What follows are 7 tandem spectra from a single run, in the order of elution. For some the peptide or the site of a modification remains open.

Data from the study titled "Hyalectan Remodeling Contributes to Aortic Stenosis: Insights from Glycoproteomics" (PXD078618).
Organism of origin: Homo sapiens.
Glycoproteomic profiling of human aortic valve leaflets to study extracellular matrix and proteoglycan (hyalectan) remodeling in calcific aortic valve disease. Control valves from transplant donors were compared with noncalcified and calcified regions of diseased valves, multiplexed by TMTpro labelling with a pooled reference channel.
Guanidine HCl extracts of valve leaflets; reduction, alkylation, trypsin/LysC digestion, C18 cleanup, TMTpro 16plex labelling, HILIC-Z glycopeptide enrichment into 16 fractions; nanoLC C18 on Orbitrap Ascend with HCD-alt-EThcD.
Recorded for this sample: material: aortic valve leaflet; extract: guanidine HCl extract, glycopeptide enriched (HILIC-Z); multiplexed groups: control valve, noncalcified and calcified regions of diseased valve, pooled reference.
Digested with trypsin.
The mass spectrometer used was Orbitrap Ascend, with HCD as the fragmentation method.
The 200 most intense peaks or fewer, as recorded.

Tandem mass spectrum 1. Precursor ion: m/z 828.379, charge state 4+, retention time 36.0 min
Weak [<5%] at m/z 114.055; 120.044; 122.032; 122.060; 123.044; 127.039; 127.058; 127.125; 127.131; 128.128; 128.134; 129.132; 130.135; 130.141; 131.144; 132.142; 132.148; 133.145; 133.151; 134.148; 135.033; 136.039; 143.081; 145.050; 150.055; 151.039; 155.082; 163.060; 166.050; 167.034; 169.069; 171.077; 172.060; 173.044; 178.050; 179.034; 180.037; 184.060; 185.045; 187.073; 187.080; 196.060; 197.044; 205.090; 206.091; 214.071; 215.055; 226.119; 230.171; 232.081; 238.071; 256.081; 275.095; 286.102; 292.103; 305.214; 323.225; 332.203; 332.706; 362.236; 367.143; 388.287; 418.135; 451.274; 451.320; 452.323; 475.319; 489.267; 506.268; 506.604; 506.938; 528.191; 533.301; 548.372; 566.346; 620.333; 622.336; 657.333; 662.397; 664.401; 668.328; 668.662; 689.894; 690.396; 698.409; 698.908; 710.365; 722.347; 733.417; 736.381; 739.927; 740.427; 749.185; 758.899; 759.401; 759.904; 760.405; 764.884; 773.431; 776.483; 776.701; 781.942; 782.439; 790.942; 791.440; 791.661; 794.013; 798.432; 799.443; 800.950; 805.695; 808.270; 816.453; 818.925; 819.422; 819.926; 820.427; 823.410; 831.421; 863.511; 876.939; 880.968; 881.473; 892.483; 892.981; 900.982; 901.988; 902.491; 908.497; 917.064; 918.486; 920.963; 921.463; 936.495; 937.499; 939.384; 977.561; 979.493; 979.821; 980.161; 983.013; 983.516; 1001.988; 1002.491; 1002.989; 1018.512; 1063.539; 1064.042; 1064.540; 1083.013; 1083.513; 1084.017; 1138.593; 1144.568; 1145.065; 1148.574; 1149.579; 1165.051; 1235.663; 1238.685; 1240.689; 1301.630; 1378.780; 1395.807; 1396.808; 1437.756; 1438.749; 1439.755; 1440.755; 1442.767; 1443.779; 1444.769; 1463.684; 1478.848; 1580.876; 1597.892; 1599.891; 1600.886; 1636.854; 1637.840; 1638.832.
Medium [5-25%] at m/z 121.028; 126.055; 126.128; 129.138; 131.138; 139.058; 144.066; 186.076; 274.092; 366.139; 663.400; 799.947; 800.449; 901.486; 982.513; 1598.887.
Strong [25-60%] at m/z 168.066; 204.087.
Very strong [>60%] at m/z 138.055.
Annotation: 126.13 is reporter ion; 127.13 is reporter ion; 127.13 is reporter ion; 128.13 is reporter ion; 128.13 is reporter ion; 129.13 is reporter ion; 129.14 is reporter ion; 130.14 is reporter ion; 130.14 is reporter ion; 131.14 is reporter ion; 131.14 is reporter ion; 132.14 is reporter ion; 132.15 is reporter ion; 133.15 is reporter ion; 133.15 is reporter ion; 134.15 is reporter ion; 138.06 is HexNAc fragment oxonium; 139.06 is HexNAc fragment oxonium isotope; 144.07 is HexNAc fragment oxonium; 168.07 is HexNAc-2H2O oxonium; 169.07 is HexNAc-2H2O oxonium isotope; 186.08 is HexNAc-H2O oxonium; 187.08 is HexNAc-H2O oxonium isotope; 204.09 is HexNAc oxonium; 205.09 is HexNAc oxonium isotope; 206.09 is HexNAc oxonium 2nd isotope; 274.09 is NeuAc-H2O oxonium; 275.10 is NeuAc-H2O oxonium isotope; 292.10 is NeuAc oxonium; 305.21 is intact tag; 332.20 is y3++; 332.71 is y3++ isotope; 366.14 is HexHexNAc oxonium; 367.14 is HexHexNAc oxonium isotope; 451.32 is y1; 452.32 is y1 isotope; 663.40 is y3; 664.40 is y3 isotope; 698.41 is Y0++; 698.91 is Y0++ isotope; 799.95 is Y1++; 800.45 is Y1++ isotope; 800.95 is Y1++ 2nd isotope; 901.49 is Y2++; 901.99 is Y2++ isotope; 902.49 is Y2++ 2nd isotope; 982.51 is Y3++; 983.01 is Y3++ isotope; 983.52 is Y3++ 2nd isotope; 1063.54 is Y4++; 1064.04 is Y4++ isotope; 1064.54 is Y4++ 2nd isotope; 1395.81 is Y0; 1396.81 is Y0 isotope; 1598.89 is Y1; 1599.89 is Y1 isotope; 1600.89 is Y1 2nd isotope
Ranking:
- (tmtpro)-N(HexNAc4Hex5NeuAc1)NSIPDK(tmtpro) at M+1 - good

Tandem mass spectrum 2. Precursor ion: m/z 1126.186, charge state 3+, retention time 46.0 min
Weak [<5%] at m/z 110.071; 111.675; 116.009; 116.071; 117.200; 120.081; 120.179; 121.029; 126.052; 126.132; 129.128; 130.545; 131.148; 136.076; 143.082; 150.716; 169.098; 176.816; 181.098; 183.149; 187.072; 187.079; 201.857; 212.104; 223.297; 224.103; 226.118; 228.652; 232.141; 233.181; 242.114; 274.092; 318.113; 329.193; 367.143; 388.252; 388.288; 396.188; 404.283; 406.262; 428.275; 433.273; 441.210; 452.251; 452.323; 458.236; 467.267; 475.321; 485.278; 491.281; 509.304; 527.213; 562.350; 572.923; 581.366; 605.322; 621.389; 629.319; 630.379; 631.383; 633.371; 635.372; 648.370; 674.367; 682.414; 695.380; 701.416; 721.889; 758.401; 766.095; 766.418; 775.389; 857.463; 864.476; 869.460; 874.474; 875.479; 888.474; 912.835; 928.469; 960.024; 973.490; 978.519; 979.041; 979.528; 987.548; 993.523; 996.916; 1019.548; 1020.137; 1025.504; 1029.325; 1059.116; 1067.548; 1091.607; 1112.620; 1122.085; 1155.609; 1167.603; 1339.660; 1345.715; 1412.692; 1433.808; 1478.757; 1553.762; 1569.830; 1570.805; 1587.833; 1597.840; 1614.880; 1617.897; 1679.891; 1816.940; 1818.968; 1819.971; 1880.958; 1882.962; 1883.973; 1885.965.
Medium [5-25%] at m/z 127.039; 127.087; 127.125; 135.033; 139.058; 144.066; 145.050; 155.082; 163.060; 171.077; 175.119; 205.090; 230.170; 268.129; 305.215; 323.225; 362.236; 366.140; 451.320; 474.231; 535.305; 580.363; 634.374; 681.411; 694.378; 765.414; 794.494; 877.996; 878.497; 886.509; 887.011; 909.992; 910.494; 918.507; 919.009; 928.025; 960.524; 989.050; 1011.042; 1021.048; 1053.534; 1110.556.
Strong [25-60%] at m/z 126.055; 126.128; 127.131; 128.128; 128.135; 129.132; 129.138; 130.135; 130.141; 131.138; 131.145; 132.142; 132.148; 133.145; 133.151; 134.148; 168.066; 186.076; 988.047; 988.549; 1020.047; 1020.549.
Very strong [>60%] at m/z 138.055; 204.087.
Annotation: 126.13 is reporter ion; 126.13 is reporter ion; 127.13 is reporter ion; 127.13 is reporter ion; 128.13 is reporter ion; 128.14 is reporter ion; 129.13 is reporter ion; 129.13 is reporter ion; 129.14 is reporter ion; 130.14 is reporter ion; 130.14 is reporter ion; 131.14 is reporter ion; 131.15 is reporter ion; 131.15 is reporter ion; 132.14 is reporter ion; 132.15 is reporter ion; 133.15 is reporter ion; 133.15 is reporter ion; 134.15 is reporter ion; 136.08 is imm(Y); 138.06 is HexNAc fragment oxonium; 139.06 is HexNAc fragment oxonium isotope; 144.07 is HexNAc fragment oxonium; 168.07 is HexNAc-2H2O oxonium; 186.08 is HexNAc-H2O oxonium; 187.08 is HexNAc-H2O oxonium isotope; 204.09 is HexNAc oxonium; 205.09 is HexNAc oxonium isotope; 305.22 is intact tag; 366.14 is HexHexNAc oxonium; 367.14 is HexHexNAc oxonium isotope; 451.32 is y1; 452.25 is b1; 452.32 is y1 isotope; 562.35 is y2-H2O; 580.36 is y2; 581.37 is y2 isotope; 630.38 is b3-CH4SO; 631.38 is b3-CH4SO isotope; 681.41 is y3; 682.41 is y3 isotope; 694.38 is b3; 695.38 is b3 isotope; 701.42 is b4-CH4SO; 765.41 is b4; 766.42 is b4 isotope; 794.49 is y4; 864.48 is b5-CH4SO; 918.51 is Y0++; 919.01 is Y0++ isotope; 928.47 is b5; 978.52 is b6-CH4SO; 979.53 is b6-CH4SO isotope; 1020.05 is Y1++; 1020.55 is Y1++ isotope; 1021.05 is Y1++ 2nd isotope; 1091.61 is b7-CH4SO; 1155.61 is b7
Ranking:
- (tmtpro)-M(ox)LEAYN(HexNAc2Hex7)LTEK(tmtpro) - good

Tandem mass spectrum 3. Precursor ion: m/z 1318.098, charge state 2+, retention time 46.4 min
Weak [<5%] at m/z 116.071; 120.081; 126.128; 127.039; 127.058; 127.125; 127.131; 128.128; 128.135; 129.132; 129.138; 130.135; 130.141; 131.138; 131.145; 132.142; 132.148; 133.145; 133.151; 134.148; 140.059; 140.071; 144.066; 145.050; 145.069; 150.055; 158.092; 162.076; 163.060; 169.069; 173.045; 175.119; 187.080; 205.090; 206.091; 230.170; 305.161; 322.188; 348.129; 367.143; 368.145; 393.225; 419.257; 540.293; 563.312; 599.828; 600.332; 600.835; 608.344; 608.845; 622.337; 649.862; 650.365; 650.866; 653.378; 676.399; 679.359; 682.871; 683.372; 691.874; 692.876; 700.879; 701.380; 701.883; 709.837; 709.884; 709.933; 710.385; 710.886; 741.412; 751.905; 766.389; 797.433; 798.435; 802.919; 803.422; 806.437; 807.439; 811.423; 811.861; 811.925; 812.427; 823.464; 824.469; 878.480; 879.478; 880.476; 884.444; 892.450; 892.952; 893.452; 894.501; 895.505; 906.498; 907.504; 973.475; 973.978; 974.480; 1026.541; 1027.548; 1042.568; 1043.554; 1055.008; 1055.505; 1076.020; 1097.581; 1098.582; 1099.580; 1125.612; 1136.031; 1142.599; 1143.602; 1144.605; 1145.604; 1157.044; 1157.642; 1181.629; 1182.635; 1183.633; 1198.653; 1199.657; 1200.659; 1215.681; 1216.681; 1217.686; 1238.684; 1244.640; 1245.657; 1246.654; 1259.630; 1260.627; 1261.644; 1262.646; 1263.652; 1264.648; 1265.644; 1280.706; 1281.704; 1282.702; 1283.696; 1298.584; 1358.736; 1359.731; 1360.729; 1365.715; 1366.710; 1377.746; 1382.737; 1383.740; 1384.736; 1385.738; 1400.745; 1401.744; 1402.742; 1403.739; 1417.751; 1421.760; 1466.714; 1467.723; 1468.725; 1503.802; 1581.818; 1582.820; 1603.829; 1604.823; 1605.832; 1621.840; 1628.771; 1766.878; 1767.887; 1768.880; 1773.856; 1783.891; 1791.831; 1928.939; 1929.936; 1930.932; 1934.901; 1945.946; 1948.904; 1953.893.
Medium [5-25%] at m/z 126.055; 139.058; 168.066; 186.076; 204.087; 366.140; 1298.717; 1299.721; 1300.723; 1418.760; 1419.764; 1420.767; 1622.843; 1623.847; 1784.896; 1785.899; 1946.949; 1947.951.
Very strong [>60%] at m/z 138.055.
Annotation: -
Ranking: no confident match

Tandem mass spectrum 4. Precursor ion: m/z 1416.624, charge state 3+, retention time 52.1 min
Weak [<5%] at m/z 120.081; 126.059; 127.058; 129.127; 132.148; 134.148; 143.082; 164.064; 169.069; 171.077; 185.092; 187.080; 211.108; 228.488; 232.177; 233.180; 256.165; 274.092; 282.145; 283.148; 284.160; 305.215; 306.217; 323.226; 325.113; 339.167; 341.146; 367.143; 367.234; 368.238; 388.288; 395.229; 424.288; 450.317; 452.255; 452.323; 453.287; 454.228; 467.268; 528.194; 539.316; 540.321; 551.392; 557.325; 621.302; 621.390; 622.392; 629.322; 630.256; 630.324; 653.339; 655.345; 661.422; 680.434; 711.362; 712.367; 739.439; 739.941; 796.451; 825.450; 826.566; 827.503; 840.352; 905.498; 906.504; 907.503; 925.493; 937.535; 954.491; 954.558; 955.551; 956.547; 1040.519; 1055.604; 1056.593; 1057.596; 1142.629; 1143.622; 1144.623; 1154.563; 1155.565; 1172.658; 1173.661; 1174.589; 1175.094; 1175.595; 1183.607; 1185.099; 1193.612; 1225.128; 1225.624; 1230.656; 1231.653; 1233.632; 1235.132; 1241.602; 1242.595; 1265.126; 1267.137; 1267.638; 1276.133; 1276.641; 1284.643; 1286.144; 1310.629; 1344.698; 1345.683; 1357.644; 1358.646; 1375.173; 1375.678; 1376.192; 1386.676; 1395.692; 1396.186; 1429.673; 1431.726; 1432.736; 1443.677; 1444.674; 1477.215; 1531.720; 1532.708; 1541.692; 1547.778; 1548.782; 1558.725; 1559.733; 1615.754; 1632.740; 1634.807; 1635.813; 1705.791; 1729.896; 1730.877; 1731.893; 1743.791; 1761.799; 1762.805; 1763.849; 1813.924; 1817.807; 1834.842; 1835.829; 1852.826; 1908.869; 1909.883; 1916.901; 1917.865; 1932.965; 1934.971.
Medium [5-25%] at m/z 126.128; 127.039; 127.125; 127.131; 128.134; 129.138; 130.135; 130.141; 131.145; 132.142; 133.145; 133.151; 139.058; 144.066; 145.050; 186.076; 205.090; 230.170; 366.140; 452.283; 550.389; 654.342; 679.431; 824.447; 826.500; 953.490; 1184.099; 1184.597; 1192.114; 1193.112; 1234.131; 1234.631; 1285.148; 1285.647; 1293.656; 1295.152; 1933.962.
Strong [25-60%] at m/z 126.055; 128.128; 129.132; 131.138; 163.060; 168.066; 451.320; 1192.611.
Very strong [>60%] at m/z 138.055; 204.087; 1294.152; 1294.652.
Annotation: 120.08 is imm(F); 126.13 is reporter ion; 127.13 is reporter ion; 127.13 is reporter ion; 128.13 is reporter ion; 128.13 is reporter ion; 129.13 is reporter ion; 129.13 is reporter ion; 129.14 is reporter ion; 130.14 is reporter ion; 130.14 is reporter ion; 131.14 is reporter ion; 131.15 is reporter ion; 132.14 is reporter ion; 132.15 is reporter ion; 133.15 is reporter ion; 133.15 is reporter ion; 134.15 is reporter ion; 138.06 is HexNAc fragment oxonium; 139.06 is HexNAc fragment oxonium isotope; 144.07 is HexNAc fragment oxonium; 168.07 is HexNAc-2H2O oxonium; 169.07 is HexNAc-2H2O oxonium isotope; 186.08 is HexNAc-H2O oxonium; 187.08 is HexNAc-H2O oxonium isotope; 204.09 is HexNAc oxonium; 205.09 is HexNAc oxonium isotope; 305.22 is intact tag; 306.22 is intact tag isotope; 366.14 is HexHexNAc oxonium; 367.14 is HexHexNAc oxonium isotope; 424.29 is a1; 451.32 is y1; 452.28 is b1; 452.32 is y1 isotope; 453.29 is b1 isotope; 528.19 is Hex2HexNAc oxonium; 539.32 is b2; 540.32 is b2 isotope; 550.39 is y2; 551.39 is y2 isotope; 654.34 is b3; 655.35 is b3 isotope; 661.42 is y3-H2O; 679.43 is y3; 680.43 is y3 isotope; 711.36 is b4; 712.37 is b4 isotope; 796.45 is a5; 824.45 is b5; 825.45 is b5 isotope; 826.50 is y4; 827.50 is y4 isotope; 925.49 is a6; 937.54 is y5-NH3; 953.49 is b6; 954.49 is b6 isotope; 1040.52 is b7; 1055.60 is y6; 1142.63 is y7; 1154.56 is b8; 1155.57 is b8 isotope; 1192.11 is Y0++; 1241.60 is b9; 1242.60 is b9 isotope; 1293.66 is Y1++; 1310.63 is b10-H2O; 1729.90 is y13
Ranking:
- (tmtpro)-FSDGLESN(HexNAc2Hex9)SSTQFEVK(tmtpro) - good

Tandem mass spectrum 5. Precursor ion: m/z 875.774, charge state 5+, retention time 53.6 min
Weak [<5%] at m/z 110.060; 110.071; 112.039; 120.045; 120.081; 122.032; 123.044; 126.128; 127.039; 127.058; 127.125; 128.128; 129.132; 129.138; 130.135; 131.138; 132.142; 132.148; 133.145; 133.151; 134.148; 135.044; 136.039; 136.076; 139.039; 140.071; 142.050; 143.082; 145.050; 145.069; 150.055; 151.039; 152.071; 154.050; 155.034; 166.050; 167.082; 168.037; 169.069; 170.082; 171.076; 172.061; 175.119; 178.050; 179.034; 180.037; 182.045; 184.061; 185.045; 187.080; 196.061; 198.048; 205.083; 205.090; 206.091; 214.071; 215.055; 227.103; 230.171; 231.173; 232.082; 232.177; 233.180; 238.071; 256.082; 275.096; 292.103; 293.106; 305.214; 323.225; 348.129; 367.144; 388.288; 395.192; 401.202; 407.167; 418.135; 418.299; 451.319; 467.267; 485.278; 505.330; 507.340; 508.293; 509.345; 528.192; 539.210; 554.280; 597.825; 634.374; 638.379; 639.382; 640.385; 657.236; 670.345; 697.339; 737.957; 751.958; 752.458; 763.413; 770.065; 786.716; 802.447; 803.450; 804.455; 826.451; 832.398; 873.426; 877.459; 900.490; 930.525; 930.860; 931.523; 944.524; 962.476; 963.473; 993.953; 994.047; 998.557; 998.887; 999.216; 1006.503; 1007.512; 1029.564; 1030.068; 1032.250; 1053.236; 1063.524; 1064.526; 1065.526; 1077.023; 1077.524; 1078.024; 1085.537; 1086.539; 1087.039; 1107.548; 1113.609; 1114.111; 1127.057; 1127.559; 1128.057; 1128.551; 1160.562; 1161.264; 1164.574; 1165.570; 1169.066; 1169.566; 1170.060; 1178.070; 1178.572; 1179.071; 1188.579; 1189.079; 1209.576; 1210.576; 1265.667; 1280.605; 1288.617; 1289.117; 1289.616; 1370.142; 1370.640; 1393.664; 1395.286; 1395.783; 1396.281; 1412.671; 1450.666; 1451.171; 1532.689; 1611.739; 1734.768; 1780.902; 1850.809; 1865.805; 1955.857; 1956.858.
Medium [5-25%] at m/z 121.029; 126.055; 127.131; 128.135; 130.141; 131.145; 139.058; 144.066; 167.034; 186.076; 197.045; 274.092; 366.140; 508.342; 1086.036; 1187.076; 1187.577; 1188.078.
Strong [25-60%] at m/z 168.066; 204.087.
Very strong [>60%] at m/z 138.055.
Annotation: 126.13 is reporter ion; 127.13 is reporter ion; 127.13 is reporter ion; 128.13 is reporter ion; 128.14 is reporter ion; 129.13 is reporter ion; 129.14 is reporter ion; 130.14 is reporter ion; 130.14 is reporter ion; 131.14 is reporter ion; 131.15 is reporter ion; 132.14 is reporter ion; 132.15 is reporter ion; 133.15 is reporter ion; 133.15 is reporter ion; 134.15 is reporter ion; 138.06 is HexNAc fragment oxonium; 139.06 is HexNAc fragment oxonium isotope; 144.07 is HexNAc fragment oxonium; 145.07 is HexNAc fragment oxonium isotope; 168.07 is HexNAc-2H2O oxonium; 169.07 is HexNAc-2H2O oxonium isotope; 186.08 is HexNAc-H2O oxonium; 187.08 is HexNAc-H2O oxonium isotope; 204.09 is HexNAc oxonium; 205.09 is HexNAc oxonium isotope; 206.09 is HexNAc oxonium 2nd isotope; 274.09 is NeuAc-H2O oxonium; 275.10 is NeuAc-H2O oxonium isotope; 292.10 is NeuAc oxonium; 293.11 is NeuAc oxonium isotope; 305.21 is intact tag; 366.14 is HexHexNAc oxonium; 367.14 is HexHexNAc oxonium isotope; 418.30 is b1; 451.32 is y1; 508.34 is y2; 509.35 is y2 isotope; 528.19 is Hex2HexNAc oxonium; 639.38 is y3; 640.39 is y3 isotope; 657.24 is HexHexNAcNeuAc oxonium; 763.41 is b4; 802.45 is y4; 803.45 is y4 isotope; 804.46 is y4 2nd isotope; 962.48 is y5; 963.47 is y5 isotope; 1085.54 is Y0++; 1086.04 is Y0++ isotope; 1086.54 is Y0++ 2nd isotope; 1087.04 is Y0++ 3rd isotope; 1164.57 is y7; 1165.57 is y7 isotope; 1187.08 is Y1++; 1187.58 is Y1++ isotope; 1188.08 is Y1++ 2nd isotope; 1188.58 is Y1++ 3rd isotope
Ranking:
- (tmtpro)-ISEEN(HexNAc4Hex5NeuAc2)ETTC(cam)YMGK(tmtpro) - good

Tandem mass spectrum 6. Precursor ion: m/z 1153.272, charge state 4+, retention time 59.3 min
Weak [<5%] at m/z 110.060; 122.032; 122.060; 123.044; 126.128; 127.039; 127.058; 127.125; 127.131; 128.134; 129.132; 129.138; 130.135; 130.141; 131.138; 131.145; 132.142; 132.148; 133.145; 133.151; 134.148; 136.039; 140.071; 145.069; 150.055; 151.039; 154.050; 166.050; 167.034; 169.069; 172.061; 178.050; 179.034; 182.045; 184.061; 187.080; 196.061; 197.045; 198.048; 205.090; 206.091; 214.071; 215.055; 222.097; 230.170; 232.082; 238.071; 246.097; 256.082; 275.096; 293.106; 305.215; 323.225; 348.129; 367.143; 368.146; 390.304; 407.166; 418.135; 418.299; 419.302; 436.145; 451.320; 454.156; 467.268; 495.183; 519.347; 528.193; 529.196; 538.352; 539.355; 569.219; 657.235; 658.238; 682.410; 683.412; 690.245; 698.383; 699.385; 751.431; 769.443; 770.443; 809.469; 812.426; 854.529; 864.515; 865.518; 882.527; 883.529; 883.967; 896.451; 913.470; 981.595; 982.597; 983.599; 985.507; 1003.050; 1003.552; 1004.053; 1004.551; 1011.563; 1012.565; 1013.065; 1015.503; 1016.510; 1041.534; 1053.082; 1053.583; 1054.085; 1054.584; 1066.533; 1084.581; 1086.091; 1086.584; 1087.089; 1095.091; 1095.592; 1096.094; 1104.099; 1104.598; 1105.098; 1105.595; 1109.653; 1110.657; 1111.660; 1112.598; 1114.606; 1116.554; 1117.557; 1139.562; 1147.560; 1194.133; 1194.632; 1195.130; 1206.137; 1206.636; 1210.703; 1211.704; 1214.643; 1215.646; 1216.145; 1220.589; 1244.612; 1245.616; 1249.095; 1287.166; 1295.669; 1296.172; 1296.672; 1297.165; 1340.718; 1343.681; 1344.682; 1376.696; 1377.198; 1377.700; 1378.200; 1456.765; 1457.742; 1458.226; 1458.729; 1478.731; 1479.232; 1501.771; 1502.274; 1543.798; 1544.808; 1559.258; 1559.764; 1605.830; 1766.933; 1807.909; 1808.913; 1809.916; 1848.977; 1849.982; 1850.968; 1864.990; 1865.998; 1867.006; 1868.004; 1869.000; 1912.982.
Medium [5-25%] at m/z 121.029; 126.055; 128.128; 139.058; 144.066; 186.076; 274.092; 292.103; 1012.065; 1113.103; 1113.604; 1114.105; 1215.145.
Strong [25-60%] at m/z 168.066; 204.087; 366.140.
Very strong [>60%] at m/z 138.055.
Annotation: 126.13 is reporter ion; 127.13 is reporter ion; 127.13 is reporter ion; 128.13 is reporter ion; 128.13 is reporter ion; 129.13 is reporter ion; 129.14 is reporter ion; 130.14 is reporter ion; 130.14 is reporter ion; 131.14 is reporter ion; 131.15 is reporter ion; 132.14 is reporter ion; 132.15 is reporter ion; 133.15 is reporter ion; 133.15 is reporter ion; 134.15 is reporter ion; 138.06 is HexNAc fragment oxonium; 139.06 is HexNAc fragment oxonium isotope; 144.07 is HexNAc fragment oxonium; 145.07 is HexNAc fragment oxonium isotope; 168.07 is HexNAc-2H2O oxonium; 169.07 is HexNAc-2H2O oxonium isotope; 186.08 is HexNAc-H2O oxonium; 187.08 is HexNAc-H2O oxonium isotope; 204.09 is HexNAc oxonium; 205.09 is HexNAc oxonium isotope; 206.09 is HexNAc oxonium 2nd isotope; 305.22 is intact tag; 366.14 is HexHexNAc oxonium; 367.14 is HexHexNAc oxonium isotope; 368.15 is HexHexNAc oxonium 2nd isotope; 418.30 is b1; 419.30 is b1 isotope; 451.32 is y1; 528.19 is Hex2HexNAc oxonium; 529.20 is Hex2HexNAc oxonium isotope; 538.35 is y2; 539.36 is y2 isotope; 698.38 is y3; 699.39 is y3 isotope; 769.44 is b4; 770.44 is b4 isotope; 854.53 is a5; 882.53 is b5; 883.53 is b5 isotope; 981.60 is b6; 982.60 is b6 isotope; 983.60 is b6 2nd isotope; 1011.56 is Y0++; 1012.07 is Y0++ isotope; 1012.57 is Y0++ 2nd isotope; 1013.07 is Y0++ 3rd isotope; 1109.65 is b7; 1110.66 is b7 isotope; 1111.66 is b7 2nd isotope; 1113.10 is Y1++; 1113.60 is Y1++ isotope; 1114.11 is Y1++ 2nd isotope; 1114.61 is Y1++ 3rd isotope; 1214.64 is Y2++; 1215.15 is Y2++ isotope; 1215.65 is Y2++ 2nd isotope; 1216.15 is Y2++ 3rd isotope; 1295.67 is Y3++; 1296.17 is Y3++ isotope; 1296.67 is Y3++ 2nd isotope; 1297.17 is Y3++ 3rd isotope; 1376.70 is Y4++; 1377.20 is Y4++ isotope; 1377.70 is Y4++ 2nd isotope; 1378.20 is Y4++ 3rd isotope
Ranking:
- (tmtpro)-ITYSIVQTNC(cam)SK(tmtpro) plus an N-glycan near 2588 Da; its composition is open - good

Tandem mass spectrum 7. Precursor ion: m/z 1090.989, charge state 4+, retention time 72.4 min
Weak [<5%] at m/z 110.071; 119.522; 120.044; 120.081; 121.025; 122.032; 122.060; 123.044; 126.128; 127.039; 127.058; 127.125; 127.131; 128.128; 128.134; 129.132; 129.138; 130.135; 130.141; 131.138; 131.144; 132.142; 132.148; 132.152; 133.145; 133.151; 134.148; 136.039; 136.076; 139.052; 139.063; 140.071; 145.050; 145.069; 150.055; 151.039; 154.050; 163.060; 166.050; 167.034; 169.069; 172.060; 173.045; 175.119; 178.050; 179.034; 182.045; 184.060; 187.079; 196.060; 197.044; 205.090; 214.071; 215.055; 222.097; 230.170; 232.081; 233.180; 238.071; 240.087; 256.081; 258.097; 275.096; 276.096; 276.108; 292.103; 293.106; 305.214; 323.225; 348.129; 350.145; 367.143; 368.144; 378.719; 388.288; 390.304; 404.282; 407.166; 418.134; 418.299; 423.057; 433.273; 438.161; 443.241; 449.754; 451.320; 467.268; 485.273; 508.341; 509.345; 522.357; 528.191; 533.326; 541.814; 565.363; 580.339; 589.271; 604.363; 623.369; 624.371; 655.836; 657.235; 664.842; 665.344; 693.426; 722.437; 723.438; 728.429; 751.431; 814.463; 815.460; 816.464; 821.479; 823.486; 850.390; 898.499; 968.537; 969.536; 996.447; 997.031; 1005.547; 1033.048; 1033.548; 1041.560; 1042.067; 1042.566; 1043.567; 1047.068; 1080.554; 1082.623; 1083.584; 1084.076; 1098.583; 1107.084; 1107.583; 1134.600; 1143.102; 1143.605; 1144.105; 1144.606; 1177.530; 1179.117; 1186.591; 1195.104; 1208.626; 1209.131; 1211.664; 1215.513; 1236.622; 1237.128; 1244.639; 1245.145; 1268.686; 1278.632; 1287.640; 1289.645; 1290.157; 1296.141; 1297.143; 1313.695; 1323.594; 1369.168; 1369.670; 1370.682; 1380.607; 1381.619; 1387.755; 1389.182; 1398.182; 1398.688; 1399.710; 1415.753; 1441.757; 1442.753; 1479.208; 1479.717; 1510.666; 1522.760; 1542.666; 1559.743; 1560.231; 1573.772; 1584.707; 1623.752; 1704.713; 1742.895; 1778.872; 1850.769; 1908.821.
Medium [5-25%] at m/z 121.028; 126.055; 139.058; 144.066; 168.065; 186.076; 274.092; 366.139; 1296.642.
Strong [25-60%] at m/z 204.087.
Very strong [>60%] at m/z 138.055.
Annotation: 120.08 is imm(F); 126.13 is reporter ion; 127.13 is reporter ion; 127.13 is reporter ion; 128.13 is reporter ion; 128.13 is reporter ion; 129.13 is reporter ion; 129.14 is reporter ion; 130.14 is reporter ion; 130.14 is reporter ion; 131.14 is reporter ion; 131.14 is reporter ion; 132.14 is reporter ion; 132.15 is reporter ion; 132.15 is reporter ion; 133.15 is reporter ion; 133.15 is reporter ion; 134.15 is reporter ion; 138.06 is HexNAc fragment oxonium; 139.06 is HexNAc fragment oxonium isotope; 144.07 is HexNAc fragment oxonium; 145.07 is HexNAc fragment oxonium isotope; 168.07 is HexNAc-2H2O oxonium; 169.07 is HexNAc-2H2O oxonium isotope; 186.08 is HexNAc-H2O oxonium; 187.08 is HexNAc-H2O oxonium isotope; 204.09 is HexNAc oxonium; 205.09 is HexNAc oxonium isotope; 305.21 is intact tag; 366.14 is HexHexNAc oxonium; 367.14 is HexHexNAc oxonium isotope; 368.14 is HexHexNAc oxonium 2nd isotope; 418.30 is b1; 533.33 is b2; 723.44 is a4; 751.43 is b4; 898.50 is b5; 969.54 is b6; 1082.62 is b7; 1195.10 is Y0++; 1211.66 is b8; 1296.64 is Y1++; 1297.14 is Y1++ isotope; 1369.67 is Y1+Fuc++; 1387.76 is a10; 1398.18 is Y2++; 1398.69 is Y2++ isotope; 1415.75 is b10; 1479.21 is Y3++; 1479.72 is Y3++ isotope; 1560.23 is Y4++
Ranking:
- (tmtpro)-LDAFFALEGFPTEPNSSSR, glycosylated (about 1972 Da of glycan, composition uncertain) - good